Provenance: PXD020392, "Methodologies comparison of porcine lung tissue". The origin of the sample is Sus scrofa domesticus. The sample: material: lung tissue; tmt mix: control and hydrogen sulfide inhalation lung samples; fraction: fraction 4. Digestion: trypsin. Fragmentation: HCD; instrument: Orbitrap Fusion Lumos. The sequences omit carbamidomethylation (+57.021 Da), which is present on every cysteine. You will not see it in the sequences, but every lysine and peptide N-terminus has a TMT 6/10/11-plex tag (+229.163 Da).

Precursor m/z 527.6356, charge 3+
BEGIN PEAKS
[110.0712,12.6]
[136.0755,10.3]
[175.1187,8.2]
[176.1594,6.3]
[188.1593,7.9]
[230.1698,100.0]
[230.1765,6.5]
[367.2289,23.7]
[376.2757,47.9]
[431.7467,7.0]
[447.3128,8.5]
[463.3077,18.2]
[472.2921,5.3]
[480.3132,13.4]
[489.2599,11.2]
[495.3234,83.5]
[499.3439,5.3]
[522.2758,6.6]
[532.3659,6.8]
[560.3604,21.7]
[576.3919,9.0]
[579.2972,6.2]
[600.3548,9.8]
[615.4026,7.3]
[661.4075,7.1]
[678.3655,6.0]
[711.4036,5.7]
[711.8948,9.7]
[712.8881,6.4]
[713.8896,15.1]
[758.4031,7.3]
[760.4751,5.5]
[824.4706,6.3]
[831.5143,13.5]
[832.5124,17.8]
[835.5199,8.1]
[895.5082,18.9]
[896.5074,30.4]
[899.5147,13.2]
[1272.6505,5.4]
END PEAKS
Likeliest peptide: KCDDLDK
Reliability: good
Also possible: none found
Formula: C59[13C]12H120N13[15N]3O21S
Theoretical neutral mass: 1579.8848 Da
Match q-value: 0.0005
Peak annotations: 376.2757 y1; 431.7467 b3(2+); 489.2599 b4(2+); 230.1698 tag ion